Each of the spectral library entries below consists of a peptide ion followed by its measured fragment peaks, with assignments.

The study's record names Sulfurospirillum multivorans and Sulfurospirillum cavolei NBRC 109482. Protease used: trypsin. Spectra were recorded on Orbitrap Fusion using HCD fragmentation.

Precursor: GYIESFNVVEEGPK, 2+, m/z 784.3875
[120.081,5] (imm(F));
[122.839,3];
[129.102,6] (y(1)-H2O+);
[130.086,1] (y(1)-NH3+);
[136.076,23] (imm(Y));
[137.177,2];
[147.113,3] (y(1)+);
[155.081,2] (internal GP);
[159.113,2];
[173.451,4];
[175.119,2];
[183.113,1];
[186.124,2] (internal NV-CO);
[187.071,2] (internal EG);
[193.097,55] (a(2)+);
[199.072,3] (internal ES-H2O);
[201.123,5] (internal VE-CO);
[207.113,3] (internal SF-CO);
[214.119,2] (internal NV);
[215.139,16] (internal IE-CO);
[217.082,2] (internal ES);
[221.092,61] (b(2)+);
[226.155,3] (y(2)-H2O+);
[229.118,2] (internal VE);
[235.108,2] (internal SF);
[235.144,2];
[243.134,28] (internal IE);
[244.166,8] (y(2)+);
[249.160,5] (internal YI-CO);
[262.119,3] (internal FN);
[263.103,2];
[263.139,2];
[277.155,3] (internal YI);
[289.155,7];
[298.140,2];
[301.187,35] (y(3)+);
[308.124,3];
[312.156,4] (internal IES-H2O);
[316.166,3] (b(3)-H2O+);
[323.139,2];
[330.166,6] (internal IES);
[334.176,31] (b(3)+);
[346.140,2];
[349.151,4] (internal SFN);
[350.135,5];
[361.187,2] (internal FNV);
[368.161,2];
[391.161,3];
[403.198,2];
[406.197,1] (internal YIE);
[409.172,2];
[412.219,6] (y(4)-H2O+);
[419.157,2];
[420.224,2];
[430.230,25] (y(4)+);
[435.224,4] (a(4)+);
[437.167,3];
[437.182,3];
[448.220,5] (internal SFNV);
[460.183,3];
[463.219,6] (b(4)+);
[478.194,2] (internal ESFN);
[514.230,2];
[522.256,2] (a(5)+);
[532.241,3] (b(5)-H2O+);
[541.262,7] (y(5)-H2O+);
[544.276,2] (y(10)-H2O++);
[547.289,2];
[549.267,1];
[550.248,2] (b(5)+);
[559.252,5];
[559.273,35] (y(5)+);
[560.235,2];
[577.262,5];
[640.335,2] (y(6)-H2O+);
[658.342,55] (y(6)+);
[665.339,2] (y(12)-H2O++);
[668.327,2];
[674.347,3] (y(12)++);
[676.332,3];
[690.346,2];
[757.410,25] (y(7)+);
[805.374,2];
[854.426,3] (y(8)-NH3+);
[871.453,56] (y(8)+);
[904.465,2];
[910.432,2] (b(8)+);
[934.416,2];
[968.986,2];
[982.443,1];
[1018.522,45] (y(9)+);
[1087.544,5] (y(10)-H2O+);
[1105.553,100] (y(10)+);
[1122.544,2];
[1193.582,2];
[1216.585,14] (y(11)-H2O+);
[1234.596,82] (y(11)+);
[1306.664,1];
[1347.681,11] (y(12)+);
[1350.666,2]
Estimated probability: 99%

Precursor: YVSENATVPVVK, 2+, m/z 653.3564
[128.107,3];
[129.102,16] (y(1)-H2O+);
[130.086,5] (y(1)-NH3+);
[136.076,71] (imm(Y));
[145.061,2];
[147.113,13] (y(1)+);
[169.134,2] (internal VP-CO);
[171.077,3];
[171.149,5] (internal VV-CO);
[173.056,13];
[173.092,2] (internal AT);
[173.128,10] (internal TV-CO);
[183.113,3] (internal TV-H2O);
[186.087,2] (internal NA);
[187.071,2];
[187.108,3] (internal VS);
[187.144,8];
[189.087,7] (internal SE-CO);
[197.129,7] (internal VP);
[199.071,4] (internal SE-H2O);
[199.144,2] (internal VV);
[201.123,8] (internal TV);
[212.103,2];
[215.139,6];
[216.098,3] (internal EN-CO);
[217.082,9] (internal SE);
[223.108,5];
[228.171,3] (y(2)-H2O+);
[235.144,100] (a(2)+);
[243.134,2];
[244.093,15] (internal EN);
[246.181,11] (y(2)+);
[248.161,8];
[263.139,27] (b(2)+);
[269.124,3];
[282.181,3];
[296.197,8] (internal VPV);
[299.135,2];
[301.114,2];
[309.119,2];
[312.156,3];
[327.130,14];
[331.125,5] (internal SEN);
[332.161,4] (b(3)-H2O+);
[345.141,8];
[345.250,2] (y(3)+);
[350.171,6] (b(3)+);
[361.245,6];
[368.193,3];
[388.146,2];
[395.193,2];
[400.183,2];
[402.162,4] (internal SENA);
[406.198,2];
[412.219,4];
[424.292,2] (y(4)-H2O+);
[440.214,6];
[442.303,85] (y(4)+);
[460.313,3];
[461.203,2] (b(4)-H2O+);
[467.189,1];
[468.173,2];
[485.200,5];
[487.215,4];
[501.231,2];
[503.211,2];
[522.291,2] (y(10)++);
[541.372,10] (y(5)+);
[566.258,3];
[567.241,3];
[576.231,2] (b(5)-NH3+);
[584.268,10];
[600.300,3];
[602.280,4];
[603.841,2];
[642.420,19] (y(6)+);
[645.394,8];
[683.337,2];
[687.369,2];
[701.347,2];
[713.457,14] (y(7)+);
[747.332,2] (b(7)-H2O+);
[760.421,8];
[786.439,2];
[787.331,6];
[810.472,2] (y(8)-NH3+);
[827.500,21] (y(8)+);
[846.402,2] (b(8)-H2O+);
[847.453,36];
[887.869,2];
[899.522,2];
[956.543,8] (y(9)+);
[960.538,12];
[980.901,3];
[1025.564,3] (y(10)-H2O+);
[1026.553,3] (y(10)-NH3+);
[1043.574,59] (y(10)+);
[1061.586,7];
[1078.580,4];
[1142.644,2] (y(11)+)
Estimated probability: 99%

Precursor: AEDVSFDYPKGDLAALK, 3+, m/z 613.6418
[129.102,21] (y(1)-H2O+);
[130.086,11] (y(1)-NH3+);
[136.076,29] (imm(Y));
[147.113,26] (y(1)+);
[155.082,26];
[171.113,3];
[173.092,100] (a(2)+);
[173.128,3];
[175.119,3];
[185.165,3];
[187.108,29] (internal VS);
[201.087,61] (b(2)+);
[201.124,3];
[204.134,4];
[207.113,38] (internal SF-CO);
[215.103,13] (internal DV);
[215.139,6];
[225.098,3];
[226.155,8] (internal PK);
[227.066,5] (internal ED-H2O);
[235.108,19] (internal SF);
[242.186,3] (y(2)-H2O+);
[243.134,5];
[244.129,3];
[245.077,11] (internal ED);
[249.124,3];
[253.093,3];
[260.197,17] (y(2)+);
[263.103,4] (internal FD);
[284.124,6] (internal DVS-H2O);
[293.113,3];
[298.140,3];
[302.135,9] (internal DVS);
[316.114,47] (b(3)+);
[331.234,7] (y(3)+);
[340.125,6];
[350.135,27] (internal SFD);
[364.151,6];
[387.188,7];
[398.204,3] (internal PKGD);
[399.700,3];
[402.272,4] (y(4)+);
[413.167,3];
[431.193,3];
[449.204,3] (internal DVSF);
[453.210,7];
[456.780,12] (y(9)++);
[460.234,7];
[475.745,3];
[485.204,3];
[511.288,3] (internal PKGDL);
[513.199,3] (internal SFDY);
[515.356,11] (y(5)+);
[538.313,15] (y(10)++);
[564.231,6];
[566.295,6];
[582.287,4];
[582.326,11] (internal PKGDLA);
[595.826,10] (y(11)++);
[600.294,3];
[625.802,3];
[653.363,20];
[669.360,19] (y(12)++);
[679.379,3];
[687.405,11] (y(7)+);
[695.337,5];
[701.342,5];
[712.876,67] (y(13)++);
[729.337,10];
[738.888,4];
[762.411,20] (y(14)++);
[766.448,14];
[780.386,4];
[794.403,4];
[798.395,41];
[803.409,7];
[808.422,3];
[810.919,3] (y(15)-H2O++);
[811.418,3] (y(15)-NH3++);
[815.501,6] (y(8)+);
[816.429,4];
[819.924,54] (y(15)++);
[875.441,3] (y(16)-H2O++);
[875.942,4] (y(16)-H2O++ 13C);
[884.446,6] (y(16)++);
[911.478,4];
[912.553,52] (y(9)+);
[929.439,9];
[929.511,2];
[984.508,4];
[1013.506,3];
[1026.506,5];
[1042.522,4];
[1075.617,11] (y(10)+);
[1124.492,3];
[1165.555,5];
[1190.644,10] (y(11)+);
[1337.713,3] (y(12)+);
[1379.649,3];
[1424.744,3] (y(13)+)
Estimated probability: 99%

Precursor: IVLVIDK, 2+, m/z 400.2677
[103.054,2];
[120.081,5];
[129.102,16] (y(1)-H2O+);
[130.086,8] (y(1)-NH3+);
[136.076,1];
[144.081,4];
[147.113,22] (y(1)+);
[175.119,2];
[185.165,100] (a(2)+);
[186.091,1];
[201.123,2] (internal ID-CO);
[209.092,2];
[213.160,59] (b(2)+);
[226.119,6];
[229.118,3] (internal ID);
[231.113,6];
[233.165,2];
[244.129,8] (y(2)-H2O+);
[245.113,3] (y(2)-NH3+);
[249.123,2];
[261.156,7];
[262.140,50] (y(2)+);
[267.207,1];
[312.228,10] (internal VLV);
[326.244,4] (b(3)+);
[328.187,4] (internal VID);
[339.203,1];
[357.213,3] (y(3)-H2O+);
[374.240,4];
[375.224,46] (y(3)+);
[441.271,4] (internal LVID);
[474.293,18] (y(4)+);
[521.309,1];
[522.312,3];
[586.383,1];
[587.377,43] (y(5)+);
[686.446,16] (y(6)+)
Estimated probability: 99%